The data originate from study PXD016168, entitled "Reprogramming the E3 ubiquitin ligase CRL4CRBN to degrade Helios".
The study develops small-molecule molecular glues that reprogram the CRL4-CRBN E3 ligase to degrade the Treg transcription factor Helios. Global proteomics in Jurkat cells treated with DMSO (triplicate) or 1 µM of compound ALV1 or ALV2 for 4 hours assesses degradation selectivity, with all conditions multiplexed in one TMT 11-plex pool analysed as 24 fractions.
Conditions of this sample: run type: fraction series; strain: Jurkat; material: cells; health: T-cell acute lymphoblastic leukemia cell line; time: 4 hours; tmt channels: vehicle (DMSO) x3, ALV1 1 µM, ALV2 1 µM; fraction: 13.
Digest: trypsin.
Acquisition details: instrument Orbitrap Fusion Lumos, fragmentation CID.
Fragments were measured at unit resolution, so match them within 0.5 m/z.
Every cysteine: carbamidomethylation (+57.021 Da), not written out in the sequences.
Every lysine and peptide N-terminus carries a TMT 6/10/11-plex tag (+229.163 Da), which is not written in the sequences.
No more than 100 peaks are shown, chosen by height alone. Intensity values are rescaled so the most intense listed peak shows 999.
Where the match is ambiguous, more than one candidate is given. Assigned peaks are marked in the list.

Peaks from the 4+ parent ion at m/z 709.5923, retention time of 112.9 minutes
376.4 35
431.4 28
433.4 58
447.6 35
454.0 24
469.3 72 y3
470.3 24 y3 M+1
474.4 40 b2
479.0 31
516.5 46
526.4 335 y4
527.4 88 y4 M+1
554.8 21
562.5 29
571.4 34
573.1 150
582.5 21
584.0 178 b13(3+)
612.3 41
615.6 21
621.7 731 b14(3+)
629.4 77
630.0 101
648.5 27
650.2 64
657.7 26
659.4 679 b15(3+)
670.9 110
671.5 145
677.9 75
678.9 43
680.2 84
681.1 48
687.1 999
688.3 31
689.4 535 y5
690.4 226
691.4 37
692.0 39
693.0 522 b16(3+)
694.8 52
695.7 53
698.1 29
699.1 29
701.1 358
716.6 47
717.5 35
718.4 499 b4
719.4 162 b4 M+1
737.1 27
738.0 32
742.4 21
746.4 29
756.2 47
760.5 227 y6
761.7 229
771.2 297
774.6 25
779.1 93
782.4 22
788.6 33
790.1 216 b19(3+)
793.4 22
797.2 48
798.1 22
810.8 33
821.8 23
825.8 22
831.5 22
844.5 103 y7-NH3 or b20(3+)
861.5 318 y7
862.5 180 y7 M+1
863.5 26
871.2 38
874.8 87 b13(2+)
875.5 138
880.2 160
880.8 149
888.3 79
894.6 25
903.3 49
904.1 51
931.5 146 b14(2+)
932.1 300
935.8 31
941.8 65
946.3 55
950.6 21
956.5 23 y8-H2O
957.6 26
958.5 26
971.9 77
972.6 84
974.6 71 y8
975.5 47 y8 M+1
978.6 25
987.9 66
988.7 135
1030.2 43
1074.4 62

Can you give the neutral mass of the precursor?
Result 2834.340 Da; calc: (m/z − 1.00728) × 4.

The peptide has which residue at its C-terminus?
R, arginine.

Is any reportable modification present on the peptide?
Modifications to report: none.

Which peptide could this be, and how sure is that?
EDEDPHRPPTSEELLTAYGYMR (0.99)

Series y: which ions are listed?
y3, y4, y5, y6, y7 and y8.

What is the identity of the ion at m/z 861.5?
The peak at m/z 861.5 is the ion y7, which here means the last 7 residues (TAYGYMR), charge 1+.

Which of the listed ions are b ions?
b2, b4, b13, b14, b15, b16 and b19.